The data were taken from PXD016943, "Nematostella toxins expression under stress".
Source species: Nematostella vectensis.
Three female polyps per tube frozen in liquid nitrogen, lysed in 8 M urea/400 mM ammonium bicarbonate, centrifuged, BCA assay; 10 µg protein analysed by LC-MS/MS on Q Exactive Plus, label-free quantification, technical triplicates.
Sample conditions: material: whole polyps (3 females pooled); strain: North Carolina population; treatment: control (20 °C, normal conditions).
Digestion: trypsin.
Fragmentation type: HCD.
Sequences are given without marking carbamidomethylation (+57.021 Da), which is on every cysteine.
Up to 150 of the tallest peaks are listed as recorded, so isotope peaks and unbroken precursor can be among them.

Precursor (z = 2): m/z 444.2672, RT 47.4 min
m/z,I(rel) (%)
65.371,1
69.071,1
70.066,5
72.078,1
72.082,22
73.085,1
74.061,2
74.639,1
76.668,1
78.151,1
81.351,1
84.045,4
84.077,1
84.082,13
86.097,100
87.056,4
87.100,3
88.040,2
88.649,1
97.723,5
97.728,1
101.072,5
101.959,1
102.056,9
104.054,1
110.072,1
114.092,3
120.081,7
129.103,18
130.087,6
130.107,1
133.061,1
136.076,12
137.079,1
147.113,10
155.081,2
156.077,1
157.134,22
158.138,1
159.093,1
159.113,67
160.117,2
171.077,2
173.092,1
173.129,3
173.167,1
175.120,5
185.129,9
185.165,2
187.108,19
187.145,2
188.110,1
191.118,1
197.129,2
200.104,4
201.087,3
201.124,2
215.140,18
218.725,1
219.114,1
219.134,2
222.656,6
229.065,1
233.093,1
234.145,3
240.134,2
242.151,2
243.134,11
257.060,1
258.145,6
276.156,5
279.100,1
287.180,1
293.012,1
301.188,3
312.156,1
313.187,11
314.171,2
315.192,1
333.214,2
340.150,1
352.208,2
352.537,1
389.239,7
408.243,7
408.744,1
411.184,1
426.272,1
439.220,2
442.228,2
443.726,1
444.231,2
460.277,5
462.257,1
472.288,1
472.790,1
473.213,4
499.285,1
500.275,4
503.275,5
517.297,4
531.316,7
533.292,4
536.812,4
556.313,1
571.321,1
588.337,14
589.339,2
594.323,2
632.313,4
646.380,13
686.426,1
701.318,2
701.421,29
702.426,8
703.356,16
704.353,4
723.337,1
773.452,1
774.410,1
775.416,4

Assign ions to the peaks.
72.082 immonium V | 73.085 immonium V isotope | 84.045 immonium E-H2O | 84.082 immonium K-NH3 | 86.097 immonium L/I | 87.100 immonium L/I isotope | 101.072 immonium Q | 102.056 immonium E | 129.103 y1-H2O | 130.087 y1-NH3 | 130.107 y1-H2O isotope | 147.113 y1 | 157.134 int(LA-CO) | 158.138 int(LA-CO) isotope | 159.113 a2 | 160.117 a2 isotope | 185.129 int(LA) | 187.108 b2 | 188.110 b2 isotope | 200.104 int(AQ) | 215.140 int(IE-CO) | 242.151 int(QI) | 243.134 int(IE) | 258.145 y2-H2O | 276.156 y2 | 313.187 int(LAQ) | 389.239 y3 | 426.272 int(LAQI) | 442.228 int(AQIE) | 499.285 b5 | 500.275 y4-NH3 | 517.297 y4 | 588.337 y5 | 589.339 y5 isotope | 701.421 y6 | 702.426 y6 isotope

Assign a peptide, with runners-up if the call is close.
SVLAQIEK
Est. probability: 0.99
Could also be: none in contention

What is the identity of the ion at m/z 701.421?
m/z 701.421 represents y6, namely the last 6 residues (LAQIEK), charge 1+.

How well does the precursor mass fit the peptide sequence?
The calculated m/z equals 444.2635; accordingly, the error equals +8.4 ppm.

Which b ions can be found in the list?
b2 and b5.